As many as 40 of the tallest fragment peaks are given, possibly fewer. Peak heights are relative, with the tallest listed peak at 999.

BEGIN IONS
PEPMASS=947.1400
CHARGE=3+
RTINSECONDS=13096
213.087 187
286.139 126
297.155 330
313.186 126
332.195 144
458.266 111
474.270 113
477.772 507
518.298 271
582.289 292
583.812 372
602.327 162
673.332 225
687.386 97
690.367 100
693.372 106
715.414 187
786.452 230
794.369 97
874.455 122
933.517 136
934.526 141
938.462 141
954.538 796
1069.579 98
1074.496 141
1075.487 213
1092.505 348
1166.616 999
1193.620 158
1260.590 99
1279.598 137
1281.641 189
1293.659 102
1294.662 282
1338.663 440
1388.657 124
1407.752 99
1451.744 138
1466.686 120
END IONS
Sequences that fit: {"FALMNLGDETPAQLGDPDPAALQLADR": "99%"}
Precursor error: +4.4 ppm; Bond coverage: 14 of 26; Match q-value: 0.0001; Observed mass: 2838.398 Da; Order not fixed by the main ion series: F1-L3, M4-L6, G7-T10, P11-A12, P19-A20, L24-R27
Ion assignments:
internal DP 213.087
internal LGD 286.139
internal PAQ 297.155
internal AQL 313.186
b3 332.195
y4 474.270
y9++ 477.772
internal PAQLGD 582.289
y11++ 583.812
y5 602.327
b6-NH3 673.332
b6 690.367
y6 715.414
y7 786.452
y17++ 874.455
y9 954.538
y10 1069.579
b10-H2O 1074.496
b10-NH3 1075.487
b10 1092.505
y11 1166.616
b12 1260.590
y12 1281.641
y13 1338.663
b13 1388.657
y14 1451.744

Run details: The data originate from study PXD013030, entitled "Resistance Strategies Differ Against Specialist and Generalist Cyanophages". Peptides were generated by digestion with trypsin. Peptides were fragmented with HCD and the spectra were recorded on Q Exactive.